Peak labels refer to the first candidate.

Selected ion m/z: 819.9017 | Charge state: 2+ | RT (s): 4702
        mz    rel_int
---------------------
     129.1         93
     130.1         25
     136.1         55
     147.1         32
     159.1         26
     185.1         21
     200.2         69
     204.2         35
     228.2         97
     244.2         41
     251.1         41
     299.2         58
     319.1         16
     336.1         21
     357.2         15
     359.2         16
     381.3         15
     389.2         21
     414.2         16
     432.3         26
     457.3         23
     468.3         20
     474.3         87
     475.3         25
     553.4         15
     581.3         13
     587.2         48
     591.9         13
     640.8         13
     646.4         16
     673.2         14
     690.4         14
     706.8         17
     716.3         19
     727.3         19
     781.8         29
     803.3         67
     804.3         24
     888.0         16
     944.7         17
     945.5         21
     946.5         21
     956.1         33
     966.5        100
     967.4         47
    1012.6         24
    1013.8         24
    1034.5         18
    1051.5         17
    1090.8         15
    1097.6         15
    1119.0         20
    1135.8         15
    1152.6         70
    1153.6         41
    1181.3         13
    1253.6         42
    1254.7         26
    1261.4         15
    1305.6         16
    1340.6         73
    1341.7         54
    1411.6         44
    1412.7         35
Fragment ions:
ion	m/z
y8+	966.5
b2+	228.2
y4+	474.3
y11+	1340.6
y9+	1152.6
a2+	200.2
y7+	803.3
b3+	299.2
Imm-Y	136.1
y11+ isotope	1341.7
y5+	587.2
y8+ isotope	967.4
y12+	1411.6
y10+	1253.6
y9+ isotope	1153.6
y12+ isotope	1412.7
y10+ isotope	1254.7
Imm-W	159.1
y4+ isotope	475.3
y7+ isotope	804.3
y4-NH3+	457.3
y6+	716.3
b9-H2O+	1034.5
y12++	706.8
y3-H2O+	359.2
Match: NLASTWYSEIPAMR
Chance of being right: 99%
Other candidates: -
Modifications: none | Formula: C73H111N19O22S | Monoisotopic mass: 1637.7872 Da | Precursor error: +1.0 ppm | Explained intensity: 58% | Residues the ladder does not order: N1-L2, P11-R14

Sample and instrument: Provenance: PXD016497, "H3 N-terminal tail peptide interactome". The sample analysed here came from Xenopus laevis. The sample: material: egg extract; extract: biotinylated H3.3 N-terminal tail peptide pull-down, streptavidin beads. Protein cleavage by trypsin. Spectra were acquired by HCD fragmentation; the instrument was Orbitrap Fusion. Fragment masses are of low resolution, good to about 0.5 m/z.